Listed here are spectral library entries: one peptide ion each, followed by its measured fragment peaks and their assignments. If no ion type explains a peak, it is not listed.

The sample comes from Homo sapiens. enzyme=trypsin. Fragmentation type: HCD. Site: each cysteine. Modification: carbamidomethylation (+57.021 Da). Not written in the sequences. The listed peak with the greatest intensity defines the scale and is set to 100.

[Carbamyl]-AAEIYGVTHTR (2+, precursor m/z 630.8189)
mz 102.055 abund 36 (imm. E)
mz 110.072 abund 79 (imm. H)
mz 115.050 abund 48 (b1)
mz 136.076 abund 31 (imm. Y)
mz 158.093 abund 16 (a2)
mz 175.119 abund 38 (y1)
mz 186.087 abund 100 (b2)
mz 315.130 abund 81 (b3)
mz 417.217 abund 14 (y7++)
mz 514.274 abund 15 (y4)
mz 670.360 abund 79 (y6)
mz 833.428 abund 72 (y7)
mz 946.509 abund 13 (y8)
Assignment confidence: secure, 99%

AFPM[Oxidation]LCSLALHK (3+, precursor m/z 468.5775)
mz 110.072 abund 18 (imm. H)
mz 120.081 abund 100 (imm. F)
mz 129.102 abund 16 (y1-H2O)
mz 130.086 abund 11 (y1-NH3)
mz 147.113 abund 23 (y1)
mz 191.118 abund 99 (a2)
mz 219.113 abund 21 (b2)
mz 245.095 abund 22 (int. PM[Oxidation])
mz 266.161 abund 8 (y2-H2O)
mz 284.172 abund 15 (y2)
mz 358.178 abund 7 (int. PM[Oxidation]L)
mz 395.875 abund 18 (y10+++)
mz 397.255 abund 6 (y3)
mz 561.311 abund 30 (y10-CH4SO++)
mz 584.306 abund 6 (y10-H2O++)
mz 593.310 abund 67 (y10++)
mz 605.240 abund 7 (int. PM[Oxidation]LCS)
mz 668.413 abund 6 (y6)
mz 828.441 abund 9 (y7)
mz 941.525 abund 16 (y8)
Assignment confidence: secure, 99%